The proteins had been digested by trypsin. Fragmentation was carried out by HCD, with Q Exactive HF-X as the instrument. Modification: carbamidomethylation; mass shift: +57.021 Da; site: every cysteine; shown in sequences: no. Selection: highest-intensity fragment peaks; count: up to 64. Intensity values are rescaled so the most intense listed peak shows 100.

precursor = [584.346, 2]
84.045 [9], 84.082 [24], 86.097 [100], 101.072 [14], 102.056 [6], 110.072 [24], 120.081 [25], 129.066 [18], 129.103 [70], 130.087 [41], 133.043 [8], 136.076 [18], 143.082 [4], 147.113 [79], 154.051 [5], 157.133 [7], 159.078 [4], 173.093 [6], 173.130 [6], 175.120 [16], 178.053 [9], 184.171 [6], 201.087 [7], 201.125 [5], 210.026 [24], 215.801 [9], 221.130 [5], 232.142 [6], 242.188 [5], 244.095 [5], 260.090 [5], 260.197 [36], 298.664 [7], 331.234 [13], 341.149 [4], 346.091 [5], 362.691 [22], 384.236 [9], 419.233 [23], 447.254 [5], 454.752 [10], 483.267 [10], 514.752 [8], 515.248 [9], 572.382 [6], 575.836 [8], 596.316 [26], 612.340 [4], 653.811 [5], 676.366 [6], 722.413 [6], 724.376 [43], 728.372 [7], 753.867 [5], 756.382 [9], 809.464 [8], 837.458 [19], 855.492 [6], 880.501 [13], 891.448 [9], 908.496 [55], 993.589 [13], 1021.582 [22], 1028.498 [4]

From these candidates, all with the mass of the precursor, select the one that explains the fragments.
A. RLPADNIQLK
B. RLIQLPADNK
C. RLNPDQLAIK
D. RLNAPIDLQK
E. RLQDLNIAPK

(C)

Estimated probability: 0.99
Assignments:
Imm-Q-NH3: 84.045
Imm-K-NH3: 84.082
Imm-L/I: 86.097
Imm-Q: 101.072
y1-H2O: 129.103
y1-NH3: 130.087
y1: 147.113
y2-H2O: 242.188
int(DQ): 244.095
y2: 260.197
b5 2+: 298.664
y3: 331.234
int(PDQ): 341.149
b6 2+: 362.691
b3: 384.236
b7 2+: 419.233
b8 2+: 454.752
y5: 572.382
prec-NH3 2+: 575.836
b5: 596.316
b6: 724.376
a7: 809.464
b7: 837.458
a8: 880.501
b8: 908.496
a9: 993.589
b9: 1021.582